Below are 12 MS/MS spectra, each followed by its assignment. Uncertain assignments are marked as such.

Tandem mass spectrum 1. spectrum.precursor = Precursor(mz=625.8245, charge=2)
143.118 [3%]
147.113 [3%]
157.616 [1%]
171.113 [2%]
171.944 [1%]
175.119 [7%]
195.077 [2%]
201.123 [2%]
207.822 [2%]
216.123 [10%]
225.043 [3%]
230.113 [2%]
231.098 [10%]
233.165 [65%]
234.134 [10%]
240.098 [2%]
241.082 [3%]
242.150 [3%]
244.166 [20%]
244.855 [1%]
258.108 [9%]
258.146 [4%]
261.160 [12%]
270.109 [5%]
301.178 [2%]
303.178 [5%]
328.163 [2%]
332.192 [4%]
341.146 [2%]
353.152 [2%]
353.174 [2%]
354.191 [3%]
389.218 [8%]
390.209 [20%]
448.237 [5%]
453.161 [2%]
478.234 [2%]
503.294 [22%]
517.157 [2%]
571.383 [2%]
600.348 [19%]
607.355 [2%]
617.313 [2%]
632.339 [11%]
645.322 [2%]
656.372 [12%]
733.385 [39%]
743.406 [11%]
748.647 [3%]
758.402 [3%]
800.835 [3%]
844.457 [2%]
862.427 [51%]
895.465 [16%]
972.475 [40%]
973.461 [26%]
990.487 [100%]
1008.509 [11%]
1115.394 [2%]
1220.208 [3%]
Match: FIQETELSQR
Match probability: 0.99
Not ruled out: none
Elemental formula: C54H87N15O19
Monoisotopic mass: 1249.6303 Da
Error: +3.3 ppm
Ion assignments: [(175.119, "y1"), (303.178, "y2"), (390.209, "y3"), (503.294, "y4"), (632.339, "y5"), (733.385, "y6"), (862.427, "y7"), (990.487, "y8"), (261.160, "b2"), (389.218, "b3"), (972.475, "y8-H2O"), (973.461, "y8-NH3"), (233.165, "a2"), (617.313, "p-NH3(2+)"), (201.123, "internal-LS"), (230.113, "internal-QE-CO"), (231.098, "internal-ET"), (240.098, "internal-QE-H2O"), (242.150, "internal-IQ"), (258.108, "internal-QE")]

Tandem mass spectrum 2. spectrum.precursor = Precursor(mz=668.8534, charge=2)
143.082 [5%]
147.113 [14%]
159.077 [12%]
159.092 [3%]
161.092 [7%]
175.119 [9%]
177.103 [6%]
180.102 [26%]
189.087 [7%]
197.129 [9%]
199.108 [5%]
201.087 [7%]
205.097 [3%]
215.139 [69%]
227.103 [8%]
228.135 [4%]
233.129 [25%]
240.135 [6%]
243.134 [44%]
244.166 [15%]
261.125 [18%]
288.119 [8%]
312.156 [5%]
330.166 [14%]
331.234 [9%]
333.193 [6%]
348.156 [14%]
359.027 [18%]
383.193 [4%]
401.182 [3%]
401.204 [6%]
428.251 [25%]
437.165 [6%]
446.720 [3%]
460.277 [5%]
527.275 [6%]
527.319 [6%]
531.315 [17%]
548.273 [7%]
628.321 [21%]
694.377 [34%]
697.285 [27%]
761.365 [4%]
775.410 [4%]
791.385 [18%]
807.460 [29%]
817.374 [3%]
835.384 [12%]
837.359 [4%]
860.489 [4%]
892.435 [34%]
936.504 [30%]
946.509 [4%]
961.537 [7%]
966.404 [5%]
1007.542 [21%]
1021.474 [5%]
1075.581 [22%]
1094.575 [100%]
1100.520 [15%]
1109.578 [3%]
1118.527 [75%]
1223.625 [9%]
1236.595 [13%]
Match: LESAELYAEAIK
Match probability: 0.99
Not ruled out: none
Elemental formula: C60H97N13O21
Monoisotopic mass: 1335.6922 Da
Error: +0.0 ppm
Ion assignments: [(147.113, "y1"), (331.234, "y3"), (460.277, "y4"), (531.315, "y5"), (694.377, "y6"), (807.460, "y7"), (936.504, "y8"), (1007.542, "y9"), (1094.575, "y10"), (1223.625, "y11"), (243.134, "b2"), (330.166, "b3"), (401.204, "b4"), (312.156, "b3-H2O"), (383.193, "b4-H2O"), (215.139, "a2"), (159.077, "internal-SA"), (201.087, "internal-AE"), (288.119, "internal-ESA")]

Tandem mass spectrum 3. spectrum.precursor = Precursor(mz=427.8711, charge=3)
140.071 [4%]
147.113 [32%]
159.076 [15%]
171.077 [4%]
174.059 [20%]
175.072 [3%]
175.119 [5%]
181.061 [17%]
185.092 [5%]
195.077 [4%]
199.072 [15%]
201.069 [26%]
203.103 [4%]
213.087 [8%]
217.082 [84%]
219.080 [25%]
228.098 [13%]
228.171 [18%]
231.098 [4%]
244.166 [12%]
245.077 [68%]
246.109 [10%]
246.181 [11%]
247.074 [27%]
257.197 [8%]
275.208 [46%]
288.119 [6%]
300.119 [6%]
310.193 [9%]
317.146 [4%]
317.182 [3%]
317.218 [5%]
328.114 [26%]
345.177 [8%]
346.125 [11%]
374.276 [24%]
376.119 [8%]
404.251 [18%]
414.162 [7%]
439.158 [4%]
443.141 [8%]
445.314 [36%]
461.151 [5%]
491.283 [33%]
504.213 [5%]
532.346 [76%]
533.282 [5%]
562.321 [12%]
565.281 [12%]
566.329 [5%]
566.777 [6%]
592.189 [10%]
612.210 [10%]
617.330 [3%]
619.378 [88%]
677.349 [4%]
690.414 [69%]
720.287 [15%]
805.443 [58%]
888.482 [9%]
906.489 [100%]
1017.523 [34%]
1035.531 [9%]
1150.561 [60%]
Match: none found

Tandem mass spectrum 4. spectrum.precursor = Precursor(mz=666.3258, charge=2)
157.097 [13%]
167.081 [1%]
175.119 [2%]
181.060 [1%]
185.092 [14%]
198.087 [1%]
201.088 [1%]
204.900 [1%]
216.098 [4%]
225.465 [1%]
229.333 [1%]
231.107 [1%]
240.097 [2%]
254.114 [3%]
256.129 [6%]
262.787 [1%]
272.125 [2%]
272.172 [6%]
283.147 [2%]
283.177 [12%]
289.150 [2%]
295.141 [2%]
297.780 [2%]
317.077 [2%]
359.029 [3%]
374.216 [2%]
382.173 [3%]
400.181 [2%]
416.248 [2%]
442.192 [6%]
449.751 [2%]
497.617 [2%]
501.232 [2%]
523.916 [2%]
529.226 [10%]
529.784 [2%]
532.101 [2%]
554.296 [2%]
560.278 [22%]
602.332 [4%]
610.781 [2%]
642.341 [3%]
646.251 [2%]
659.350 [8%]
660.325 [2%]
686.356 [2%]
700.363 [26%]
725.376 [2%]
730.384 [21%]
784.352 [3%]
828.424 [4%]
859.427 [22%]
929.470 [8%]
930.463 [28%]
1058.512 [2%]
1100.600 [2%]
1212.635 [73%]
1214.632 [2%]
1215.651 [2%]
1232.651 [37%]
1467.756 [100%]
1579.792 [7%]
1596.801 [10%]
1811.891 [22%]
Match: SSVETQPAEEVR
Match probability: 0.85
Not ruled out: none
Elemental formula: C54H90N16O23
Monoisotopic mass: 1330.6365 Da
Error: +0.4 ppm
Ion assignments: [(175.119, "y1"), (700.363, "y6"), (828.424, "y7"), (929.470, "y8"), (1058.512, "y9"), (256.129, "b3-H2O")]

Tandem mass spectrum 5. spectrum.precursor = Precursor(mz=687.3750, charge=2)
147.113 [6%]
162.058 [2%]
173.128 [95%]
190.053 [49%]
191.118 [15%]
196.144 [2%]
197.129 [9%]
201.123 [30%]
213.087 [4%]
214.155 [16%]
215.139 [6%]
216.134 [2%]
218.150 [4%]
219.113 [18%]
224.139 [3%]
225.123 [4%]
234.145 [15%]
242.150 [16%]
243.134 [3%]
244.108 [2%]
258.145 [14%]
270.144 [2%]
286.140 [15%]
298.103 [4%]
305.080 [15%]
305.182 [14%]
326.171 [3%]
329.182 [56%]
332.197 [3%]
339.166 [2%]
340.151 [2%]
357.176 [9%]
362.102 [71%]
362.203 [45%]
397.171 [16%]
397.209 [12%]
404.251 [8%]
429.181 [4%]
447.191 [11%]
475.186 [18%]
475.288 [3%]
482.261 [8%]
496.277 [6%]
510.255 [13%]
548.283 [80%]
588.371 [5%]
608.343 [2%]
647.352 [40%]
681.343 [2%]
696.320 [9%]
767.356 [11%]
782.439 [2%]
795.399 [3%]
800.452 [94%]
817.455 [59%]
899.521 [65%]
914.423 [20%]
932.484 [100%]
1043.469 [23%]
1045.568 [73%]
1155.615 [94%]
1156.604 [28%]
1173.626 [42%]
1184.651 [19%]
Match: SIQLDGLVWGASK
Match probability: 0.99
Not ruled out: none
Elemental formula: C62H100N16O19
Monoisotopic mass: 1372.7351 Da
Error: +0.3 ppm
Ion assignments: [(147.113, "y1"), (234.145, "y2"), (305.182, "y3"), (362.203, "y4"), (548.283, "y5"), (647.352, "y6"), (817.455, "y8"), (932.484, "y9"), (1045.568, "y10"), (1173.626, "y11"), (201.123, "b2"), (329.182, "b3"), (216.134, "y2-H2O"), (1155.615, "y11-H2O"), (1156.604, "y11-NH3"), (173.128, "a2"), (214.155, "internal-IQ-CO"), (242.150, "internal-IQ"), (244.108, "internal-WG"), (286.140, "internal-LDG"), (357.176, "internal-QLD")]

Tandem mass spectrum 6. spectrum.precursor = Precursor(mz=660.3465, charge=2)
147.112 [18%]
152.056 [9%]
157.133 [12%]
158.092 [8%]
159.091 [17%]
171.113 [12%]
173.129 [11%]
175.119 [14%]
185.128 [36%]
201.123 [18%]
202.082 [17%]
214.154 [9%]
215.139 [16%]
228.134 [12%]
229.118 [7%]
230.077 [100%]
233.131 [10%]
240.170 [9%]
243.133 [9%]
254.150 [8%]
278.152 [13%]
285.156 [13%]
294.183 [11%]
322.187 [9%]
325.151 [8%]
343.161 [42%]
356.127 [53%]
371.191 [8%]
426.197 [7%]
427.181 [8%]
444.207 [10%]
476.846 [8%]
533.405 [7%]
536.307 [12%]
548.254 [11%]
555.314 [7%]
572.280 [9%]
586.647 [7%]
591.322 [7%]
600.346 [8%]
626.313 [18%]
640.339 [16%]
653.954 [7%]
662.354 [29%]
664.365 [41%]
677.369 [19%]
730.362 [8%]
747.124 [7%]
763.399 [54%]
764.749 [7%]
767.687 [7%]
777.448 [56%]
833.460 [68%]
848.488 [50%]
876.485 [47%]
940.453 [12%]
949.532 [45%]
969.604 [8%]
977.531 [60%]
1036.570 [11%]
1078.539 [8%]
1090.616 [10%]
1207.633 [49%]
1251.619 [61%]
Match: NDLTLTAEAIMK
Match probability: 0.99
Not ruled out: none
Elemental formula: C56H98N14O20S
Monoisotopic mass: 1318.6803 Da
Error: -1.4 ppm
Ion assignments: [(147.112, "y1"), (278.152, "y2"), (591.322, "y5"), (662.354, "y6"), (763.399, "y7"), (876.485, "y8"), (977.531, "y9"), (1090.616, "y10"), (230.077, "b2"), (343.161, "b3"), (444.207, "b4"), (325.151, "b3-H2O"), (426.197, "b4-H2O"), (427.181, "b4-NH3"), (202.082, "a2")]

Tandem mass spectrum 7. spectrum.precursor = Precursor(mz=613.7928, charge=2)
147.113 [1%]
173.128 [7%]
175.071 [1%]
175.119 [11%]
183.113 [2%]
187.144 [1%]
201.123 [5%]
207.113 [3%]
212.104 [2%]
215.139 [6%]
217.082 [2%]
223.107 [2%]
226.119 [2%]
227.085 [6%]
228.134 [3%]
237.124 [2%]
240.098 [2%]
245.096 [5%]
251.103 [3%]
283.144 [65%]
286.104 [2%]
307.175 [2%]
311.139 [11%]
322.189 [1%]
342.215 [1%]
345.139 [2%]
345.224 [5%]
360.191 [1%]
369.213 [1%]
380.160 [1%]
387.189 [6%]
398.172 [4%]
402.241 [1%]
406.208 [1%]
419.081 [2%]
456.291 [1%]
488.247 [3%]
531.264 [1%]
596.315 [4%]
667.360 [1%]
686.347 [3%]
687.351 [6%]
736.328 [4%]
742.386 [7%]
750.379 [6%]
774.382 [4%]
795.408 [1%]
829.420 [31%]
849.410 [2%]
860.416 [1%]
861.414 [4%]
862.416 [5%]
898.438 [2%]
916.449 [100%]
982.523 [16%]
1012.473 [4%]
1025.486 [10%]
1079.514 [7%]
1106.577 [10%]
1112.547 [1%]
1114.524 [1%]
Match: FYSSEPNNLR
Match probability: 0.99
Not ruled out: none
Elemental formula: C54H79N15O18
Monoisotopic mass: 1225.5728 Da
Error: -1.4 ppm
Ion assignments: [(175.119, "y1"), (307.175, "y5(2+)"), (742.386, "y6"), (829.420, "y7"), (916.449, "y8"), (1079.514, "y9"), (311.139, "b2"), (398.172, "b3"), (596.315, "y5-NH3"), (406.208, "y7-H2O(2+)"), (898.438, "y8-H2O"), (380.160, "b3-H2O"), (283.144, "a2"), (175.071, "internal-SS"), (212.104, "internal-PN"), (217.082, "internal-SE"), (223.107, "internal-YS-CO"), (228.134, "internal-NL"), (251.103, "internal-YS")]

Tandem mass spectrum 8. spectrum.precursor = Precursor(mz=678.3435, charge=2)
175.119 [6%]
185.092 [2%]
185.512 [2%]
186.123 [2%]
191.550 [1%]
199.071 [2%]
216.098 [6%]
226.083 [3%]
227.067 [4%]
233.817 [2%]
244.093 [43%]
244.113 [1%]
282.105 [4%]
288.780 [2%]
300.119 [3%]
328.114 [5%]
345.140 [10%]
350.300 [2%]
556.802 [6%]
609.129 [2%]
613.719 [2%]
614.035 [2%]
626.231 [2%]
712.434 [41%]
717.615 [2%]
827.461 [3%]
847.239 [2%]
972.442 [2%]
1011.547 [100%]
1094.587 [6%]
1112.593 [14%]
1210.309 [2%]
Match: NETPSDPVIIDR
Match probability: 0.90
Not ruled out: none
Elemental formula: C57H94N16O22
Monoisotopic mass: 1354.6729 Da
Error: -0.3 ppm
Ion assignments: [(175.119, "y1"), (712.434, "y6"), (827.461, "y7"), (1011.547, "y9"), (1112.593, "y10"), (556.802, "y10(2+)"), (244.093, "b2"), (345.140, "b3"), (1094.587, "y10-H2O"), (226.083, "b2-H2O"), (227.067, "b2-NH3"), (328.114, "b3-NH3"), (216.098, "a2"), (185.092, "internal-PS"), (300.119, "internal-PSD")]

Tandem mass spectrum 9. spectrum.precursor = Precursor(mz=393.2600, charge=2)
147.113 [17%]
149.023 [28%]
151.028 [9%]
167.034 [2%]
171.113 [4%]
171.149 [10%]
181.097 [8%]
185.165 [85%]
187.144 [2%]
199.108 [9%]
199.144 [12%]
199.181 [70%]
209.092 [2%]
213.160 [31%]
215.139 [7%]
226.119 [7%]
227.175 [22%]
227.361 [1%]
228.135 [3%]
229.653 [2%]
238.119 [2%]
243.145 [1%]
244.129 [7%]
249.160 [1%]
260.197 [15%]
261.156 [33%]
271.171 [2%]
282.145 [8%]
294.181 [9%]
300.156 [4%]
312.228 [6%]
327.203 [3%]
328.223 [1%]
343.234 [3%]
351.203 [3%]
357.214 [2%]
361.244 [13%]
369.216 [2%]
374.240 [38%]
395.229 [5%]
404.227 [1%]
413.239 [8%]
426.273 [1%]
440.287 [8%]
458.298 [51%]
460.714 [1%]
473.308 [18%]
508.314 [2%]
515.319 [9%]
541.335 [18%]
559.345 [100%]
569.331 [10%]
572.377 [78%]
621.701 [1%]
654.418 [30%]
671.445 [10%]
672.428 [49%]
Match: ILTPTLK
Match probability: 0.60
Not ruled out: LLTPTLK, probability 0.35
The I/L forms fit the peaks equally well.
Ion assignments (best match): [(147.113, "y1"), (260.197, "y2"), (361.244, "y3"), (458.298, "y4"), (229.653, "y4(2+)"), (559.345, "y5"), (672.428, "y6"), (227.175, "b2"), (328.223, "b3"), (343.234, "y3-H2O"), (440.287, "y4-H2O"), (541.335, "y5-H2O"), (271.171, "y5-H2O(2+)"), (654.418, "y6-H2O"), (508.314, "b5-H2O"), (199.181, "a2"), (171.113, "internal-TP-CO"), (181.097, "internal-TP-H2O"), (187.144, "internal-LT-CO"), (199.108, "internal-TP"), (215.139, "internal-LT"), (282.145, "internal-TPT-H2O"), (300.156, "internal-TPT"), (413.239, "internal-LTPT")]

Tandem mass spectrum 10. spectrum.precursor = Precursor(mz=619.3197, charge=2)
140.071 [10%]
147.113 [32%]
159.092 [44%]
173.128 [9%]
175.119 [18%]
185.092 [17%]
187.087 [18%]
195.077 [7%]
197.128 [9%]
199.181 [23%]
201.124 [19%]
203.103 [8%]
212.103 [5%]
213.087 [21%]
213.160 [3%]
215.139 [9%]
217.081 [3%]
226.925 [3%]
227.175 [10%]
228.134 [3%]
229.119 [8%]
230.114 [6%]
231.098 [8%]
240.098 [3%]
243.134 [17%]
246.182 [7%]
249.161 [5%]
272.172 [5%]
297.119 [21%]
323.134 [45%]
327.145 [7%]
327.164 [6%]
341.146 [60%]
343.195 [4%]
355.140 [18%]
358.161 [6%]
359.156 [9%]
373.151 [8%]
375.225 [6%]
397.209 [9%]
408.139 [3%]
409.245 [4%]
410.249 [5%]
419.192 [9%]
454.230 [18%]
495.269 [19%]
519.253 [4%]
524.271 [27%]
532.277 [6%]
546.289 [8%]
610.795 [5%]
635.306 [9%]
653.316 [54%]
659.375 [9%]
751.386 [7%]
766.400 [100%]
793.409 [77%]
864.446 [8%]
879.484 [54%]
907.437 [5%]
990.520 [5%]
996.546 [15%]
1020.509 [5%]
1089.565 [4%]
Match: ETQLLEDYVK
Match probability: 0.99
Not ruled out: none
Elemental formula: C55H88N12O20
Monoisotopic mass: 1236.6238 Da
Error: +0.9 ppm
Ion assignments: [(147.113, "y1"), (246.182, "y2"), (409.245, "y3"), (524.271, "y4"), (653.316, "y5"), (327.164, "y5(2+)"), (766.400, "y6"), (879.484, "y7"), (231.098, "b2"), (359.156, "b3"), (635.306, "y5-H2O"), (990.520, "y8-NH3"), (495.269, "y8-H2O(2+)"), (546.289, "y9-NH3(2+)"), (213.087, "b2-H2O"), (341.146, "b3-H2O"), (454.230, "b4-H2O"), (203.103, "a2"), (199.181, "internal-LL-CO"), (212.103, "internal-TQ-H2O"), (215.139, "internal-LE-CO"), (227.175, "internal-LL"), (230.114, "internal-TQ"), (243.134, "internal-LE"), (343.195, "internal-TQL"), (358.161, "internal-LED"), (408.139, "internal-EDY")]

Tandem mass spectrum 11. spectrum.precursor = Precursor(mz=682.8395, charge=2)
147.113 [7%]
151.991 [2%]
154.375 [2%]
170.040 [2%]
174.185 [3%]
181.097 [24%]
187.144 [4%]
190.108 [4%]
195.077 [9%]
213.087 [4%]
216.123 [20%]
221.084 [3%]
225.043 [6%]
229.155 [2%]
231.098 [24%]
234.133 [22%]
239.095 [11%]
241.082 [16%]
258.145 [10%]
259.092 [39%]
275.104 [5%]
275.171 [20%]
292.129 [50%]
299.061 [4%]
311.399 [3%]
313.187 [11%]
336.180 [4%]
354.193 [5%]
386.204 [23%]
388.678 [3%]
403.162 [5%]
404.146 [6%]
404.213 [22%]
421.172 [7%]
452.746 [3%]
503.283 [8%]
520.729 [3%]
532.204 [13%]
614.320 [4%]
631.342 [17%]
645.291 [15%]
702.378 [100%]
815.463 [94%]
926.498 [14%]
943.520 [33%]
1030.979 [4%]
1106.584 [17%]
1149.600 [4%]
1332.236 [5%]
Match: EEYQLAQVEQK
Match probability: 0.99
Not ruled out: none
Elemental formula: C59H93N15O22
Monoisotopic mass: 1363.6620 Da
Error: +1.8 ppm
Ion assignments: [(147.113, "y1"), (275.171, "y2"), (404.213, "y3"), (503.283, "y4"), (631.342, "y5"), (702.378, "y6"), (815.463, "y7"), (943.520, "y8"), (1106.584, "y9"), (259.092, "b2"), (258.145, "y2-NH3"), (386.204, "y3-H2O"), (614.320, "y5-NH3"), (926.498, "y8-NH3"), (241.082, "b2-H2O"), (404.146, "b3-H2O"), (532.204, "b4-H2O"), (645.291, "b5-H2O"), (231.098, "a2"), (292.129, "internal-YQ"), (313.187, "internal-QLA"), (403.162, "internal-EYQ-H2O"), (421.172, "internal-EYQ")]

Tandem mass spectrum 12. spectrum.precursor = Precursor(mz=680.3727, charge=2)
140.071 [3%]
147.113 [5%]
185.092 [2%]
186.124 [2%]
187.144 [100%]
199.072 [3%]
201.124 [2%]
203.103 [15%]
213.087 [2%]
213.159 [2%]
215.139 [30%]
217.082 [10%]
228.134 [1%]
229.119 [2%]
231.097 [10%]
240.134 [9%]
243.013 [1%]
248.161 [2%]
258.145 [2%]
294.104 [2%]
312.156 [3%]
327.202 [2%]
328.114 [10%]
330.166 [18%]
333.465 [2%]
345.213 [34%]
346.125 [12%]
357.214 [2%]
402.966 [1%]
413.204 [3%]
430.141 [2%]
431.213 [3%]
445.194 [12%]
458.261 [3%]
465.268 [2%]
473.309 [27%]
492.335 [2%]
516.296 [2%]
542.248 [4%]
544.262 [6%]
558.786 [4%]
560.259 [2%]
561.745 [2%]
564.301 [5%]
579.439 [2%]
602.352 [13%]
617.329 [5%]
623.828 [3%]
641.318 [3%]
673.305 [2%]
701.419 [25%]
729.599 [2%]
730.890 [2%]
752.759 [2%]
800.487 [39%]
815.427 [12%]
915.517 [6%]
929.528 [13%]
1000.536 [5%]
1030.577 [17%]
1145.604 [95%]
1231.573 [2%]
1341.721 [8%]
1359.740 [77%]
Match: TLDTEVVEKPTK
Match probability: 0.99
Not ruled out: none
Elemental formula: C59H102N14O22
Monoisotopic mass: 1358.7293 Da
Error: +1.1 ppm
Ion assignments: [(147.113, "y1"), (248.161, "y2"), (345.213, "y3"), (473.309, "y4"), (602.352, "y5"), (701.419, "y6"), (800.487, "y7"), (929.528, "y8"), (465.268, "y8(2+)"), (1030.577, "y9"), (1145.604, "y10"), (215.139, "b2"), (330.166, "b3"), (431.213, "b4"), (560.259, "b5"), (327.202, "y3-H2O"), (564.301, "y10-H2O(2+)"), (312.156, "b3-H2O"), (413.204, "b4-H2O"), (542.248, "b5-H2O"), (641.318, "b6-H2O"), (187.144, "a2"), (1359.740, "p"), (199.072, "internal-DT-H2O"), (201.124, "internal-LD-CO"), (203.103, "internal-TE-CO"), (213.087, "internal-TE-H2O"), (217.082, "internal-DT"), (229.119, "internal-LD"), (231.097, "internal-TE"), (240.134, "internal-EK-H2O"), (258.145, "internal-EK"), (328.114, "internal-DTE-H2O"), (346.125, "internal-DTE"), (357.214, "internal-VEK"), (445.194, "internal-DTEV")]

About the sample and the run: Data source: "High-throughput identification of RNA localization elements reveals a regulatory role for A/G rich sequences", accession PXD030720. The sample material stems from Mus musculus. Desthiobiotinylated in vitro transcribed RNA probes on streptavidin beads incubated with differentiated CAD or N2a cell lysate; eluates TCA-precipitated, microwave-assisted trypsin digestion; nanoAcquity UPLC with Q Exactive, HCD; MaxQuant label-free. The sample was digested using trypsin. Analysis was carried out on Q Exactive HF. Where isotope peaks gave a fragment's charge, it was converted to its singly charged m/z.